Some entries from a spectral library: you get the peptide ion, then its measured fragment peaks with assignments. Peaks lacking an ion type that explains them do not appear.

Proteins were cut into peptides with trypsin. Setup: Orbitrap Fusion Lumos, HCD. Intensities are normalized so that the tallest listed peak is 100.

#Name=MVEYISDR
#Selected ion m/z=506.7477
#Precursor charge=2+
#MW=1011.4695
n,m/z,Rel. Int.,Annotation
1,782.375,100.0,y6
2,203.123,80.3,a2
3,653.332,47.9,y5
4,175.121,23.9,y1
5,881.446,23.7,y7
6,490.267,20.4,y4
7,231.118,19.8,b2
8,377.182,18.2,y3
9,764.364,14.7,y6-18
10,104.054,7.1,immonium M
11,136.077,5.7,immonium Y
12,201.126,5.4,internal IS
13,229.120,4.7,internal VE
14,293.116,4.6,internal EY
15,265.120,3.7,internal EY-28
16,183.114,3.5,internal IS-18
17,473.237,2.5,y4-17
18,273.123,2.5,y2-17
19,392.187,2.1,internal VEY
Confidence: 0.99